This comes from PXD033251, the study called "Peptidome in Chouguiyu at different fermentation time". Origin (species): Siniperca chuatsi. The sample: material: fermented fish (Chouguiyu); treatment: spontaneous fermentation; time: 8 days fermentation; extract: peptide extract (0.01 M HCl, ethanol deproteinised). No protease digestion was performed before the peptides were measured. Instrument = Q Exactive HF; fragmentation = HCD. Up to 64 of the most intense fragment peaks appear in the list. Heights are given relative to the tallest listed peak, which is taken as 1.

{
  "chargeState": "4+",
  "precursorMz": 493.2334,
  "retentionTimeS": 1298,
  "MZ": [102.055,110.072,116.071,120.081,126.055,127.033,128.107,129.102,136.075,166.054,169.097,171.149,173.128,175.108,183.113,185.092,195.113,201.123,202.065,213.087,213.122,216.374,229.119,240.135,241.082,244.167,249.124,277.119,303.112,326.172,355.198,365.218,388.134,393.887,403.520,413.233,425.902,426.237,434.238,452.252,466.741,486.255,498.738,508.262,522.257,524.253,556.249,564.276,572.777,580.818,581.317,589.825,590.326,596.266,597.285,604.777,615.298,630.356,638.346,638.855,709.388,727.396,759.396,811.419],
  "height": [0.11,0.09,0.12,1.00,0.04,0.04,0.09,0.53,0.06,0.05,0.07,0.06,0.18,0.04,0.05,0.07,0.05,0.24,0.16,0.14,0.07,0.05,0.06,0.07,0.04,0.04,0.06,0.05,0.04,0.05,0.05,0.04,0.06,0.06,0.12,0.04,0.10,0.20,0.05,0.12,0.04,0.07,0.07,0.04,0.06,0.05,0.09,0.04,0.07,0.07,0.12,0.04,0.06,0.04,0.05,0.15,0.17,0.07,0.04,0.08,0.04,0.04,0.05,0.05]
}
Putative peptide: KVEEEFPDLSKHNNHM[Oxidation], fairly confident, 90%
Precursor mass error: +2.3 ppm | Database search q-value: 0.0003
Matched peaks: 102.055 [imm. E] | 110.072 [imm. H] | 120.081 [imm. F] | 166.054 [y1+] | 303.112 [y2+] | 326.172 [internal PDL] | 388.134 [internal EEE] | 403.520 [y10+++] | 466.741 [y8-CH4SO++] | 486.255 [b4+] | 498.738 [y8++] | 524.253 [y9-CH4SO++] | 556.249 [y9++] | 572.777 [y10-CH4SO++] | 596.266 [y10-NH3++] | 597.285 [b5-H2O+] | 604.777 [y10++] | 615.298 [b5+]